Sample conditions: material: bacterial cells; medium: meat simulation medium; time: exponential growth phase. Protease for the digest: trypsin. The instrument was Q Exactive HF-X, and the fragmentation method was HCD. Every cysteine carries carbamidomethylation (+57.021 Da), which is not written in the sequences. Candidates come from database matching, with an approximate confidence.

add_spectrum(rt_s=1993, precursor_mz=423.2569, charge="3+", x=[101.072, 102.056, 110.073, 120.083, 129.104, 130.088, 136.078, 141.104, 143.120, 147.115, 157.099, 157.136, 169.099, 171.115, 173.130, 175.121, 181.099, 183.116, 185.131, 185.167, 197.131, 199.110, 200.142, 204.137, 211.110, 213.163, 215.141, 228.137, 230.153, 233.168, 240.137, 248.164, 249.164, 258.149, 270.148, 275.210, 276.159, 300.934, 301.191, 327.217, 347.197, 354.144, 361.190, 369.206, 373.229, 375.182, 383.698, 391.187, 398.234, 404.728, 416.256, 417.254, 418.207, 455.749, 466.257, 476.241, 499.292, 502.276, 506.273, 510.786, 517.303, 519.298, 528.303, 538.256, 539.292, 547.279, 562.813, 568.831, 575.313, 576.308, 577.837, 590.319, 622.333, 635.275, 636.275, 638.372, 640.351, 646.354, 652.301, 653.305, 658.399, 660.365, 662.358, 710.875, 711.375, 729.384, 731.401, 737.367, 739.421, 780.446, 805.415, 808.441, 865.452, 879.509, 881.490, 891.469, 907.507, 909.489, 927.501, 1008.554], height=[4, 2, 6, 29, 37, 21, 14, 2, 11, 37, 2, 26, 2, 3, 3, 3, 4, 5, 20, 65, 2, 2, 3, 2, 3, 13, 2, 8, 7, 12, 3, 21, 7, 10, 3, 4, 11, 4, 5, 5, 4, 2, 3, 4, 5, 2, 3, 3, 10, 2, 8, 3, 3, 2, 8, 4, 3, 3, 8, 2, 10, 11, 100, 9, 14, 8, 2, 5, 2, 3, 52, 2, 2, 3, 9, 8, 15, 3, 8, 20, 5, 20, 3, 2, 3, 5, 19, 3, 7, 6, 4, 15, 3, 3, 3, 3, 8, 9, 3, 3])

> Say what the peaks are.
y1 +K = 147.115 | y2 +T = 248.164 | y4 +PA = 416.256 | y5 +T = 517.303 | y7 +PD = 729.384 | y10++ +GIR = 528.303 | y11++ +V = 577.837 | b2 +IV = 213.163 | y1-H2O = 129.104 | y1-NH3 = 130.088 | y2-H2O = 230.153 | y3-H2O = 301.191 | y5-H2O = 499.292 | y7-H2O = 711.375 | y10-H2O++ = 519.298 | y11-H2O++ = 568.831 | a2 = 185.167 | p-H2O+++ = 417.254 | int PA-CO = 141.104 | int GI-CO = 143.120 | int VG = 157.099 | int PA = 169.099 | int GI = 171.115 | int TP-H2O = 181.099 | int TP = 199.110 | int TPA = 270.148 | int GIR = 327.217

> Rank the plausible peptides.
IVGIRPDTPATK
ID confidence: very high, 99%

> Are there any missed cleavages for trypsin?
No, none.

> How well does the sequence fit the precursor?
From the calculated m/z, 423.2505, an error of +15.2 ppm follows.